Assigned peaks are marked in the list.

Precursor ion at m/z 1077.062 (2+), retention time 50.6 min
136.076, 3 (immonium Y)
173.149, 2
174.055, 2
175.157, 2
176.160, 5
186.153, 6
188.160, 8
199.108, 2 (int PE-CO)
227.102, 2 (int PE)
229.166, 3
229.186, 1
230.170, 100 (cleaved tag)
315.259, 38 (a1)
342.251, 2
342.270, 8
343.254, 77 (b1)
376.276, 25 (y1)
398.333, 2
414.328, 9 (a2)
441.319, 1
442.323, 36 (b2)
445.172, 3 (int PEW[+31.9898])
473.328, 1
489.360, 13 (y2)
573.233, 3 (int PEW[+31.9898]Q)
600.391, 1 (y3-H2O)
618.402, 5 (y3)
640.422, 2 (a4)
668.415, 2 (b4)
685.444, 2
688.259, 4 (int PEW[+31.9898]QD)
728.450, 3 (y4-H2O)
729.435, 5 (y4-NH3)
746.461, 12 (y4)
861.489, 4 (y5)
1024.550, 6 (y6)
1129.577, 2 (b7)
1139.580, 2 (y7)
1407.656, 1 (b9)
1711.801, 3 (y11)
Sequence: [+229.1629]-IVPEW[+31.9898]QDYDQEIK[+229.1629], probability 0.90
PTMs: a TMT 6/10/11-plex tag on the N-terminus, dioxidation on W5 and a TMT 6/10/11-plex tag on K13
Theoretical neutral mass: 2152.1094 Da
Share of listed intensity explained: 89%
Backbone bonds with an ion: 10 of 12
Taxon: Mus musculus
Neutral mass: 2152.109 Da
Order not fixed by the main ion series: P3-E4, W5-Q6

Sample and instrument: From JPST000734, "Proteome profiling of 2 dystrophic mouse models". Biological source: Mus musculus. Sample conditions: strain: C57BL/6 background; material: tibialis anterior muscle; health: mixed: healthy and Duchenne muscular dystrophy models; time: 80 weeks of age; multiplexed genotypes: wild type, mdx, mdx52 (3 mice each); fraction: IEF fraction 18. Digest: trypsin. Acquisition details: instrument Q Exactive, fragmentation HCD.